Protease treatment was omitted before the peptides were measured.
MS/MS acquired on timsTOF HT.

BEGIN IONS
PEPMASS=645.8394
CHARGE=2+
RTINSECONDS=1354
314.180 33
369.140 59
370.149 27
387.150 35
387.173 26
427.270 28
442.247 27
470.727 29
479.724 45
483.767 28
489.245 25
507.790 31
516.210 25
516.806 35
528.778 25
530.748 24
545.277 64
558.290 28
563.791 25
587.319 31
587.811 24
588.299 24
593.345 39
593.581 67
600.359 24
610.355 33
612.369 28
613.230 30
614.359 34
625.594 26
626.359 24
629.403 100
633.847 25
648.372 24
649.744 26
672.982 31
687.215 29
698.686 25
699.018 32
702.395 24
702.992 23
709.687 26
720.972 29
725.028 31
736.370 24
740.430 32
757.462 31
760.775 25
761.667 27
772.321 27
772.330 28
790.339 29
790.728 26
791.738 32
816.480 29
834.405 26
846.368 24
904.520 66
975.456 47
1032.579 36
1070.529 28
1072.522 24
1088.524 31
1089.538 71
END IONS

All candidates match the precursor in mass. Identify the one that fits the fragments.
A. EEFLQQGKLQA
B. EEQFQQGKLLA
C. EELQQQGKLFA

Best fit: B
Matched fragment ions of the b and y series: 1 for A, 8 for B and 1 for C.

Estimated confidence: very high, 99%
What each peak is: 314.180 (internal QGK); 369.140 (b3-H2O+); 387.150 (b3+); 479.724 (b8-NH3++); 516.210 (b4-H2O+); 612.369 (y6-NH3+); 629.403 (y6+); 740.430 (y7-NH3+); 757.462 (y7+); 772.330 (b6-H2O+); 790.339 (b6+); 904.520 (y8+); 975.456 (b8+); 1032.579 (y9+); 1070.529 (b9-H2O+); 1088.524 (b9+)